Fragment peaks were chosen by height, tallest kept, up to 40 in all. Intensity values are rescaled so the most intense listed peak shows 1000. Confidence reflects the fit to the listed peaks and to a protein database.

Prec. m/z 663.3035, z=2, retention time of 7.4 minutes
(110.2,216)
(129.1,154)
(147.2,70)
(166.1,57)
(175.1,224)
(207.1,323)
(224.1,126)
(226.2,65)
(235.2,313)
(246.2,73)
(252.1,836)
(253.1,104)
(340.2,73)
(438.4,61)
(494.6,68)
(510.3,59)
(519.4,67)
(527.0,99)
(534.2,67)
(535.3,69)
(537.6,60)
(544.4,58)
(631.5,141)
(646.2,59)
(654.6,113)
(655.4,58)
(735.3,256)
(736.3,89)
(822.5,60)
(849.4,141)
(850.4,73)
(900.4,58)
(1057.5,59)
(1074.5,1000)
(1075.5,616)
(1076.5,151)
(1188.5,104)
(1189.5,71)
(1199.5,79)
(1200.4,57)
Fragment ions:
y1 +R	175.1
y6	735.3
y7 +N	849.4
y9 +PQ	1074.5
y10 +N	1188.5
b2 +HN	252.1
y4-17	534.2
y9-17	1057.5
b2-17	235.2
a2	224.1
y6 M+1	736.3
y7 M+1	850.4
y9 M+1	1075.5
y10 M+1	1189.5
Possible peptides:
#1 HNPQNPSW[Trp->Kynurenin]ADR, probability 85%
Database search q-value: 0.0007
Measured neutral mass: 1324.592 Da

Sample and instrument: Organism of origin: Escherichia coli. Proteolytic enzyme: trypsin. The measurements used Orbitrap Fusion Lumos as the mass spectrometer and HCD for fragmentation. Fragment masses are of low resolution, good to about 0.5 m/z.